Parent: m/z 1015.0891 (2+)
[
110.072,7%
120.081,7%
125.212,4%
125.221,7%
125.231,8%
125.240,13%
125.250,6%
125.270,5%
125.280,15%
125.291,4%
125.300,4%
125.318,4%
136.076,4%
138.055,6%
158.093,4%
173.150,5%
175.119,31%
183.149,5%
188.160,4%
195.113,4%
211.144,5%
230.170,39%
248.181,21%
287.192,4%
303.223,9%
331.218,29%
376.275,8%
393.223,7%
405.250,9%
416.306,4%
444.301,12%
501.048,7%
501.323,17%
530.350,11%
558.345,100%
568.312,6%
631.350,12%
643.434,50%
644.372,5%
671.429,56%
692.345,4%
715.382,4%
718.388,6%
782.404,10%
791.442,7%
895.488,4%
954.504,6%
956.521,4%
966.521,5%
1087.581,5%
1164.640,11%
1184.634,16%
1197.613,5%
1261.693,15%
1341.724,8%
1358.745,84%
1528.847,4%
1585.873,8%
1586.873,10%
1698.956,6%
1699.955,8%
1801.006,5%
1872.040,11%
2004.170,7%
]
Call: (+229.16)-TLGGIPPPIYFGALIDR
Probability: 0.99
Precursor mass error: +1.3 ppm
Share of listed intensity explained: 73%
Bonds covered: 11 of 16
Measured neutral mass: 2028.164 Da
Order taken from the database: P8-I9, G12-D16
What each peak is:
[
110.072,7% (?)
120.081,7% (F immonium)
125.212,4% (?)
125.221,7% (?)
125.231,8% (?)
125.240,13% (?)
125.250,6% (?)
125.270,5% (?)
125.280,15% (?)
125.291,4% (?)
125.300,4% (?)
125.318,4% (?)
136.076,4% (Y immonium)
138.055,6% (?)
158.093,4% (y1-NH3)
173.150,5% (?)
175.119,31% (y1)
183.149,5% (int(IP-CO))
188.160,4% (?)
195.113,4% (int(PP))
211.144,5% (int(IP))
230.170,39% (whole tag)
248.181,21% (?)
287.192,4% (?)
303.223,9% (a1)
331.218,29% (b1)
376.275,8% (?)
393.223,7% (?)
405.250,9% (int(IPPP))
416.306,4% (a2)
444.301,12% (b2)
501.048,7% (?)
501.323,17% (b3)
530.350,11% (a4)
558.345,100% (b4)
568.312,6% (int(PPPIY))
631.350,12% (y11 2+)
643.434,50% (a5)
644.372,5% (y6)
671.429,56% (b5)
692.345,4% (?)
715.382,4% (int(PPPIYF))
718.388,6% (?)
782.404,10% (?)
791.442,7% (y7)
895.488,4% (?)
954.504,6% (y8)
956.521,4% (?)
966.521,5% (?)
1087.581,5% (?)
1164.640,11% (y10)
1184.634,16% (?)
1197.613,5% (?)
1261.693,15% (y11)
1341.724,8% (y12-NH3)
1358.745,84% (y12)
1528.847,4% (y14)
1585.873,8% (y15)
1586.873,10% (y15 13C)
1698.956,6% (y16)
1699.955,8% (y16 13C)
1801.006,5% (?)
1872.040,11% (?)
2004.170,7% (?)
]

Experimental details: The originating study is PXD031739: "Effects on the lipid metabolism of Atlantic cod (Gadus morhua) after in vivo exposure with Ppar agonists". Species of origin: Gadus morhua. Recorded for this sample: material: liver. Protein digestion was performed with trypsin. Which instrument and fragmentation? Q Exactive and HCD.